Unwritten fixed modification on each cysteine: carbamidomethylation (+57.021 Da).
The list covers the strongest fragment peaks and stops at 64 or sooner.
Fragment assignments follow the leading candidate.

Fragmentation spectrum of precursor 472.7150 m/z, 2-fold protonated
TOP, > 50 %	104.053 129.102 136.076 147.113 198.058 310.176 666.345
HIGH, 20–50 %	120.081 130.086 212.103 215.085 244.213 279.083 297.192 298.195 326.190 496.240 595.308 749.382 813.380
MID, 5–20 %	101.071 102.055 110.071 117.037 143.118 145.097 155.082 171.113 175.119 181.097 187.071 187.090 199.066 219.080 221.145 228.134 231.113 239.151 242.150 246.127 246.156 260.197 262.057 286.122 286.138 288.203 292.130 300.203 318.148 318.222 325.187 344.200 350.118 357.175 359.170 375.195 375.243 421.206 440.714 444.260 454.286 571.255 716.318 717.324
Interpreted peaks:
102.055	imm(E)
104.053	imm(M)
129.102	y1-H2O
130.086	y1-NH3
136.076	imm(Y)
147.113	y1
215.085	b2-CH4SO
228.134	internal AVG
279.083	b2
286.122	b3-CH4SO
286.138	internal VGE
310.176	y2
318.148	internal M[Oxidation]AV
350.118	b3
357.175	internal AVGE
421.206	y3-H2O
440.714	precursor-CH4SO^2
496.240	y4
571.255	b6-CH4SO
595.308	y5
666.345	y6
749.382	y7-CH4SO
813.380	y7
Proposed peptide: MM[Oxidation]AVGEYK, probable
Modified residues: oxidation on M2; Formula: C40H65N9O13S2; Backbone bonds with an ion: 6 of 7; Source protein: Adenylyl cyclase-associated protein (EHI_136150, C4M295); Residues: 122-129; Residues the ladder does not order: G5-E6

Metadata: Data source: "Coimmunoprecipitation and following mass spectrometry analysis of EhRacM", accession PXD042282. Sample from Entamoeba histolytica HM-1:IMSS. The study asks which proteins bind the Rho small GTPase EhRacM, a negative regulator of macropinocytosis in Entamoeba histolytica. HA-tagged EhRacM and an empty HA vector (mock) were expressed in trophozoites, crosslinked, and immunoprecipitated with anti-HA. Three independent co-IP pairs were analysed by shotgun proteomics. Conditions of this sample: strain: HM-1:IMSS; material: trophozoites; genotype: empty vector (pEhEx-HA mock); treatment: DSP crosslinking; medium: BIS medium; extract: anti-HA co-immunoprecipitation eluate. Digestion enzyme: trypsin. These spectra were measured on Orbitrap Fusion Lumos.